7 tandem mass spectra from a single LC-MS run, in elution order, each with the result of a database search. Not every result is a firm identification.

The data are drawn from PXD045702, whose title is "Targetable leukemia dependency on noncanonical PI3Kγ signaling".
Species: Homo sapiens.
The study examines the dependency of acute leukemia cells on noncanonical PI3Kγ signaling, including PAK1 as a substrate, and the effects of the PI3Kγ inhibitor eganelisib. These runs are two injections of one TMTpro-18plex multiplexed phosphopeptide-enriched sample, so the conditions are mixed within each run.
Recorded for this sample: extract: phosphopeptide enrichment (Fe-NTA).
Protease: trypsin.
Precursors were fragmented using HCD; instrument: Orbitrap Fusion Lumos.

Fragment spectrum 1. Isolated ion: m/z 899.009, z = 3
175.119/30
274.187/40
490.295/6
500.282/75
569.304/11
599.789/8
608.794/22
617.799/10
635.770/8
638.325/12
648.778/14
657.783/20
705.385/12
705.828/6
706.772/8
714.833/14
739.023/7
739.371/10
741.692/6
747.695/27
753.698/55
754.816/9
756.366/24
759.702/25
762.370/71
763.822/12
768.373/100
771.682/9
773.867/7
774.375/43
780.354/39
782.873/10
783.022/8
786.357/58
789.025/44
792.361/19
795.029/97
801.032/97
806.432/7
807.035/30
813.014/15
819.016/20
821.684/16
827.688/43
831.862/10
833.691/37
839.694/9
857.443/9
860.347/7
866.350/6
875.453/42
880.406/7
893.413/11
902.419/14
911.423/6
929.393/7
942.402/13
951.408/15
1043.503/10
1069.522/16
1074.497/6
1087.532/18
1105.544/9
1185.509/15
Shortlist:
1. [TMTpro]-GQSQTS[Phospho]PDHRS[Phospho]DTS[Phospho]S[Phospho]PEVR (prob. 75%)
2. [TMTpro]-GQSQTS[Phospho]PDHRS[Phospho]DT[Phospho]SS[Phospho]PEVR (prob. 15%)
3. [TMTpro]-GQSQTS[Phospho]PDHRSDT[Phospho]S[Phospho]S[Phospho]PEVR (prob. 5%)
Taxon: Homo sapiens
Annotation (best match): y1 (175.119) | y2 (274.187) | b2 (490.295) | y4 (500.282) | y5-H3PO4 (569.304) | b4 (705.385) | y11-H3PO4^2 (706.772) | b5 (806.432) | b12-H3PO4^2 (831.862) | p-H3PO4^3 (866.350) | b6-H3PO4 (875.453) | b8-H3PO4 (1087.532) | b8 (1185.509)

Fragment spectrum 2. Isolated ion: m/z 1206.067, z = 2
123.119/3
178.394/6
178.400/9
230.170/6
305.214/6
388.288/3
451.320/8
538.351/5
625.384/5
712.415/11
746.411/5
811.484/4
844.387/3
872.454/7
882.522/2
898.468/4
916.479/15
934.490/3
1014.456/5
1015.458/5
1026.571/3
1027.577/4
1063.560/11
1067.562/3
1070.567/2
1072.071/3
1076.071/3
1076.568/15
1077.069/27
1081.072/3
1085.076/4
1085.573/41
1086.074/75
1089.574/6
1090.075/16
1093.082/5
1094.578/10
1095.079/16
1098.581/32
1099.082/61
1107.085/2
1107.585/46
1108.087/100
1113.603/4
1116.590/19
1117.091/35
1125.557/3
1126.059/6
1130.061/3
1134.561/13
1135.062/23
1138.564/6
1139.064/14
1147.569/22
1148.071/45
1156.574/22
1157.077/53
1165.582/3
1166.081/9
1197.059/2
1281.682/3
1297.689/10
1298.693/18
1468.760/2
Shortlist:
1. [TMTpro]-TS[Phospho]RDTS[Phospho]PSSGSAVSSSK[TMTpro] as its M+2 isotope (prob. 40%)
2. [TMTpro]-T[Phospho]SRDTS[Phospho]PSSGSAVSSSK[TMTpro] as its M+2 isotope (prob. 25%)
3. [TMTpro]-TS[Phospho]RDT[Phospho]SPSSGSAVSSSK[TMTpro] as its M+2 isotope (prob. 10%)
4. [TMTpro]-T[Phospho]SRDT[Phospho]SPSSGSAVSSSK[TMTpro] as its M+2 isotope (prob. 5%)
Taxon: Homo sapiens
Annotation (best match): tag ion (305.214) | y1 (451.320) | y2 (538.351) | y3 (625.384) | y4 (712.415) | b4-H3PO4 (746.411) | y5 (811.484) | b4 (844.387) | y6 (882.522) | b6-H3PO4 (1014.456) | b6-H3PO4 M+1 (1015.458) | y8 (1026.571) | y8 M+1 (1027.577) | y9 (1113.603) | y11 (1297.689) | y11 M+1 (1298.693)

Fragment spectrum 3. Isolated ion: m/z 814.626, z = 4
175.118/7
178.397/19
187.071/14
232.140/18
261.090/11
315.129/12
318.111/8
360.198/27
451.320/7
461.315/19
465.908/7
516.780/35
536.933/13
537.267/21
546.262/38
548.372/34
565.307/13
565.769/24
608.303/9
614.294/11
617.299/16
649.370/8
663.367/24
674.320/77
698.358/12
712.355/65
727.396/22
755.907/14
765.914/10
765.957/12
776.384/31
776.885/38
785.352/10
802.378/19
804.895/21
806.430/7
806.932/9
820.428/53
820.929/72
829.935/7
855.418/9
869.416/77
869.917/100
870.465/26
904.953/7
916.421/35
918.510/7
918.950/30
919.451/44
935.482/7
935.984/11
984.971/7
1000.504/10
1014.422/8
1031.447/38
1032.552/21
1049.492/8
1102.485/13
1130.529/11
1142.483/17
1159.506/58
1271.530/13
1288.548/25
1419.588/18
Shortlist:
1. [TMTpro]-RPQYS[Phospho]NPPVQGEVMEGADNQGAGEQGR (prob. 99%)
Modifications: a TMTpro tag on the N-terminus and phosphorylation on S5 | Taxon: Homo sapiens
Annotation: y1 (175.118) | int(GE) (187.071) | y2 (232.140) | int(ME) (261.090) | int(QGE) (315.129) | int(MEG) (318.111) | y3 (360.198) | b1 (461.315) | b6-H3PO4^2 (516.780) | y5 (546.262) | b7-H3PO4^2 (565.307) | b6^2 (565.769) | int(PPVQGE) (608.303) | b7^2 (614.294) | y6 (617.299) | b9-H3PO4^2 (663.367) | y7 (674.320) | b9^2 (712.355) | b10-H3PO4^2 (727.396) | b11-H3PO4^2 (755.907) | b10^2 (776.384) | b10^2 M+1 (776.885) | y8-NH3 (785.352) | y8 (802.378) | b11^2 (804.895) | b12-H3PO4^2 (820.428) | b12-H3PO4^2 M+1 (820.929) | b12^2 (869.416) | b12^2 M+1 (869.917) | y9 (916.421) | b5-H3PO4 (918.510) | b13^2 (918.950) | b13^2 M+1 (919.451) | b14-H3PO4^2 (935.482) | b14-H3PO4^2 M+1 (935.984) | y10-NH3 (1014.422) | y10 (1031.447) | b6-H3PO4 (1032.552) | y11 (1102.485) | b6 (1130.529) | y12-NH3 (1142.483) | y12 (1159.506) | y13-NH3 (1271.530) | y13 (1288.548) | y14 (1419.588)

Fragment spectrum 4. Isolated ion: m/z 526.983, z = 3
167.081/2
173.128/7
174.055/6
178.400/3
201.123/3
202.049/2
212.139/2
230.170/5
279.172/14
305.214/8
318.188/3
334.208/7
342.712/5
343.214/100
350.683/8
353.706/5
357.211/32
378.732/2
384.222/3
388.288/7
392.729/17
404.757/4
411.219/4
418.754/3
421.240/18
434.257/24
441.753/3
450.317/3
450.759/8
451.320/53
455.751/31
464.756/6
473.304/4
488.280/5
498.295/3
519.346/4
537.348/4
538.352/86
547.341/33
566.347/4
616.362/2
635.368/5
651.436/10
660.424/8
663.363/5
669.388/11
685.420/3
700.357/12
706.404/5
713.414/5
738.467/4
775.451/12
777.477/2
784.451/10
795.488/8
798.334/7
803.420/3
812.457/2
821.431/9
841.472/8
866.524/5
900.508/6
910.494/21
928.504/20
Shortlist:
1. [TMTpro]-ELS[Dehydrated]PAGSISK[TMTpro] (prob. 85%)
Modifications: a TMTpro tag on the N-terminus, dehydration on S3 and a TMTpro tag on K10 | Taxon: Homo sapiens
Annotation: int(S[Dehydrated]P) (167.081) | int(SI-CO) (173.128) | int(SI) (201.123) | tag ion (305.214) | b1 (434.257) | y1 (451.320) | a2 (519.346) | y2 (538.352) | b2 (547.341) | b3 (616.362) | y3 (651.436) | a4 (685.420) | b4 (713.414) | y4 (738.467) | y5-H2O (777.477) | b5 (784.451) | y5 (795.488) | b6 (841.472) | y6 (866.524) | a7 (900.508) | b7-H2O (910.494) | b7 (928.504)

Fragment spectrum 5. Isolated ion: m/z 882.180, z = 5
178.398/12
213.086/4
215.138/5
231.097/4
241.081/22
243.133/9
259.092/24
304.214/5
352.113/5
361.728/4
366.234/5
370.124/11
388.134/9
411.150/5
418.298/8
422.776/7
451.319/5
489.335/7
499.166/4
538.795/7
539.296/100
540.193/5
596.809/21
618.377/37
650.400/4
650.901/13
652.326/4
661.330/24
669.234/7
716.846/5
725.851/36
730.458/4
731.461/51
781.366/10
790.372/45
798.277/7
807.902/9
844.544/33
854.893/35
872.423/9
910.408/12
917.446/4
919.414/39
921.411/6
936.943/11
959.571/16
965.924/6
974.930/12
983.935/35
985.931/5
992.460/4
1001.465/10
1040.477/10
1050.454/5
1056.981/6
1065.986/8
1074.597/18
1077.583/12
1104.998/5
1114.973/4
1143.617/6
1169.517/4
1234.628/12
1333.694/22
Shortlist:
1. [TMTpro]-LAEIIDDC[Carbamidomethyl]VT[Phospho]S[Phospho]EEEEELEEEEEEDPEEDRK[TMTpro] as its M+1 isotope (prob. 99%)
Modifications: a TMTpro tag on the N-terminus, carbamidomethylation on C8, phosphorylation on T10, phosphorylation on S11 and a TMTpro tag on K30 | Taxon: Homo sapiens
Annotation: int(DP) (213.086) | int(EI-CO) (215.138) | int(EE-CO) (231.097) | int(EE-H2O) (241.081) | int(EI) (243.133) | int(EE) (259.092) | y2^2 (304.214) | y3^2 (361.728) | int(EEE-H2O) (370.124) | int(EEE) (388.134) | b1 (418.298) | y1 (451.319) | b2 (489.335) | y6^2 (539.296) | y7^2 (596.809) | b3 (618.377) | y8-H2O^2 (652.326) | y8^2 (661.330) | y9-H2O^2 (716.846) | y9^2 (725.851) | b4 (731.461) | y10-H2O^2 (781.366) | y10^2 (790.372) | b5 (844.544) | y11^2 (854.893) | y12-H2O^2 (910.408) | y12^2 (919.414) | b6 (959.571) | y13-H2O^2 (974.930) | y13^2 (983.935) | y14^2 (1040.477) | b7 (1074.597) | y6 (1077.583) | y15^2 (1104.998) | y16^2 (1169.517) | b8 (1234.628) | b9 (1333.694)

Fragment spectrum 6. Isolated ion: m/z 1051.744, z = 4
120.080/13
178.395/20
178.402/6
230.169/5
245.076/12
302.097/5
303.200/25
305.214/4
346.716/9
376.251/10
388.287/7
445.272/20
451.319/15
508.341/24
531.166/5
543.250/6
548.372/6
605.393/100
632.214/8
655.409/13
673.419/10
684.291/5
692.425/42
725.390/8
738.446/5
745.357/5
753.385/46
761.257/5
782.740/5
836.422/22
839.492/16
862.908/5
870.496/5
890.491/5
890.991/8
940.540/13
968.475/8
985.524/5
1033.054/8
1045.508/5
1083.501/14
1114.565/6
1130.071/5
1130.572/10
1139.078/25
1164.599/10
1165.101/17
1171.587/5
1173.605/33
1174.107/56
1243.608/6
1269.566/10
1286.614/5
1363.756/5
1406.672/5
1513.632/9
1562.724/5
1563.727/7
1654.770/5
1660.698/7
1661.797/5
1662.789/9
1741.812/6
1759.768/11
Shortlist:
1. [TMTpro]-AS[Phospho]PITNDGEDEFVPS[Phospho]DGLDK[TMTpro]DEYTFSPGK[TMTpro] as its M+1 isotope (prob. 99%)
Modifications: a TMTpro tag on the N-terminus, phosphorylation on S2, phosphorylation on S15, a TMTpro tag on K20 and a TMTpro tag on K29 | Taxon: Homo sapiens
Annotation: imm. F (120.080) | int(ED) (245.076) | int(DGE) (302.097) | y3^2 (303.200) | tag ion (305.214) | y4^2 (346.716) | b1 (376.251) | b2-H3PO4 (445.272) | y1 (451.319) | y2 (508.341) | b2 (543.250) | y3 (605.393) | b4-H3PO4 (655.409) | y4 (692.425) | a4 (725.390) | b4 (753.385) | b5-H2O (836.422) | y5 (839.492) | b6-H3PO4 (870.496) | y10^2 (890.491) | y10^2 M+1 (890.991) | y6 (940.540) | b6 (968.475) | b7-H3PO4 (985.524) | y13^2 (1033.054) | b7 (1083.501) | b9-H3PO4 (1171.587) | y16-H3PO4^2 (1173.605) | y16-H3PO4^2 M+1 (1174.107) | b9 (1269.566) | b10-H3PO4 (1286.614) | b11 (1513.632) | b12-H3PO4 (1562.724) | b12-H3PO4 M+1 (1563.727) | b12 (1660.698) | b13-H3PO4 (1661.797) | b13-H3PO4 M+1 (1662.789) | b13 (1759.768)

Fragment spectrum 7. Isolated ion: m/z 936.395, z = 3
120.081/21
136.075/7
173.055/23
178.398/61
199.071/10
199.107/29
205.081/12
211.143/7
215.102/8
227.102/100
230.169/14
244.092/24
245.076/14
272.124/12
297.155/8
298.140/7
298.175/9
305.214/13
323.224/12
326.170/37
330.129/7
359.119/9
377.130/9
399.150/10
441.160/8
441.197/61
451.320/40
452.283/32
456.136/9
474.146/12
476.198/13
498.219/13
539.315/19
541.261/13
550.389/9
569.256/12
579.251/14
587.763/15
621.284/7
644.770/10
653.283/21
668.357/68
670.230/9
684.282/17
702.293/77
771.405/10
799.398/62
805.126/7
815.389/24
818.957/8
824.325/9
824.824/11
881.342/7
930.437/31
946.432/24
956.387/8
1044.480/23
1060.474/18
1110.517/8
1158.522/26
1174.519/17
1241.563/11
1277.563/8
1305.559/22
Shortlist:
1. [TMTpro]-FSEMM[Oxidation]NNMGGDEDVDLPEVDGAD (prob. 90%)
2. [TMTpro]-FSEMMNNM[Oxidation]GGDEDVDLPEVDGAD (prob. 5%)
Modifications: a TMTpro tag on the N-terminus and oxidation on M5 | Taxon: Homo sapiens
Annotation (best match): imm. F (120.081) | y2 (205.081) | y3-H2O (244.092) | int(VDG) (272.124) | tag ion (305.214) | int(DLP) (326.170) | int(DVD) (330.129) | y4-H2O (359.119) | y4 (377.130) | int(PEVD) (441.197) | b1 (452.283) | y5 (476.198) | int(PEVDG) (498.219) | b2 (539.315) | int(PEVDGA) (569.256) | b3 (668.357) | y7-H2O (684.282) | y7 (702.293) | a4 (771.405) | b4 (799.398) | b5 (946.432) | b6 (1060.474) | b7-CH4SO (1110.517) | b7 (1174.519) | b8-CH4SO (1241.563) | a8 (1277.563) | b8 (1305.559)